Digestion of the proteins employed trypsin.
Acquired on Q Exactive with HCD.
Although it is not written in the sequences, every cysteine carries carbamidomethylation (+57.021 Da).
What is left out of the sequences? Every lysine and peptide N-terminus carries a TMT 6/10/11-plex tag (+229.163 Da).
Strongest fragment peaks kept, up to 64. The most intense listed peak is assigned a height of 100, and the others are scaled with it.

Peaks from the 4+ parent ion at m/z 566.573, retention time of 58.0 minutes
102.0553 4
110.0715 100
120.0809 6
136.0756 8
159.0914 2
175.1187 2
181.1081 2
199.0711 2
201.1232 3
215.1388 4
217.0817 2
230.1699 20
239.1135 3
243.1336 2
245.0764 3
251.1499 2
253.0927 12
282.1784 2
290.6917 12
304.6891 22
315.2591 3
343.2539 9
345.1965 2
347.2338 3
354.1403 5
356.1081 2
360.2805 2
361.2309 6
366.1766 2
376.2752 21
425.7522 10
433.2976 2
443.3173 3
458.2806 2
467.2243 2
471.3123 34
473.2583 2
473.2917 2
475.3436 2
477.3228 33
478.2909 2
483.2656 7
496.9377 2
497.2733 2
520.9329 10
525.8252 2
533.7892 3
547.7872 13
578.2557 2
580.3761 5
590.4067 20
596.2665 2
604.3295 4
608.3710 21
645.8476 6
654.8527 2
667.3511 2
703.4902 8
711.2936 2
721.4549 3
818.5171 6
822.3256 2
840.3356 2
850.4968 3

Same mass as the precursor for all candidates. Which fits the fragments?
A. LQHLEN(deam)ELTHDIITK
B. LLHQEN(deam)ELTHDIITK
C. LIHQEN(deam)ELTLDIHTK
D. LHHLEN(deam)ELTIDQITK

Option A, LQHLEN(deam)ELTHDIITK. Count the b and y ions that match: 19 for A, 16 for B, 12 for C and 4 for D.

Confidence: 0.99
Assignments: 376.2752 = y1 | 477.3228 = y2 | 590.4067 = y3 | 703.4902 = y4 | 818.5171 = y5 | 478.2909 = y6 2+ | 343.2539 = b1 | 471.3123 = b2 | 608.3710 = b3 | 304.6891 = b3 2+ | 721.4549 = b4 | 361.2309 = b4 2+ | 850.4968 = b5 | 425.7522 = b5 2+ | 483.2656 = b6 2+ | 547.7872 = b7 2+ | 604.3295 = b8 2+ | 654.8527 = b9 2+ | 520.9329 = b11 3+ | 645.8476 = b9-H2O 2+ | 315.2591 = a1 | 443.3173 = a2 | 580.3761 = a3 | 215.1388 = internal LT | 217.0817 = internal EN(deam)-CO | 239.1135 = internal TH | 243.1336 = internal LE | 245.0764 = internal EN(deam) | 251.1499 = internal HL | 253.0927 = internal HD | 354.1403 = internal THD | 366.1766 = internal HDI | 467.2243 = internal LTHD | 102.0553 = immonium E | 110.0715 = immonium H | 230.1699 = tag ion